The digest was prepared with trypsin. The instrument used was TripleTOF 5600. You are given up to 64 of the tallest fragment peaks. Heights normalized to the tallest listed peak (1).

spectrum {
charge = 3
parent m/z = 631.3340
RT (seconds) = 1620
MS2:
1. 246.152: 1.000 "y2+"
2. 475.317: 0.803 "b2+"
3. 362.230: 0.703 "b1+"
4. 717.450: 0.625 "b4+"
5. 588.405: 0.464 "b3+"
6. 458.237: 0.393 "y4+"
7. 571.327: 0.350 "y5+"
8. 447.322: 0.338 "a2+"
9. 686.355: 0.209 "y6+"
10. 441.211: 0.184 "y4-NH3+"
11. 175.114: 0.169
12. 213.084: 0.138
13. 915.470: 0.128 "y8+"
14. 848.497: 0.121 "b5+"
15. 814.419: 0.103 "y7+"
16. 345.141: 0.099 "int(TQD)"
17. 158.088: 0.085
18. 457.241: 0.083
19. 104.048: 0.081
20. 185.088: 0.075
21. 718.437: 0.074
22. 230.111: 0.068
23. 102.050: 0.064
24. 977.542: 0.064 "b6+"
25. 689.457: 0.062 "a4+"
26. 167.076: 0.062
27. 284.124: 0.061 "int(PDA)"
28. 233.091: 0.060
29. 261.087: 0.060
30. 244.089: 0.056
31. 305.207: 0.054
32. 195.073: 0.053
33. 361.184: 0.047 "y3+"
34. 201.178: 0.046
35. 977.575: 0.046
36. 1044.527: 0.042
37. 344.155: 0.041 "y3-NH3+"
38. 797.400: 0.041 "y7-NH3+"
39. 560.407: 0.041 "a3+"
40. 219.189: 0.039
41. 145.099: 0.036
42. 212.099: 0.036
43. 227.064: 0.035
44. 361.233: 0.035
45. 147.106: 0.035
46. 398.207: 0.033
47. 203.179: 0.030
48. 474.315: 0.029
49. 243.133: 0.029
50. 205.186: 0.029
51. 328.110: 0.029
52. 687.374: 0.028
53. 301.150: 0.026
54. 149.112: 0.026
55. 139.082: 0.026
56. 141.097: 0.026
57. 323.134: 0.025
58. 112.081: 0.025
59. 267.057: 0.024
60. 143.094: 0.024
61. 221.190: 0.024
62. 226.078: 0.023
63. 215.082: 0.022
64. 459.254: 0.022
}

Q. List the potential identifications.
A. (+304.21)-GIIEMETQDIPDAR (prob. 99%)

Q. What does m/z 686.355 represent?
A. m/z 686.355 is due to y6+, that is, the last 6 residues (DIPDAR), charge 1+.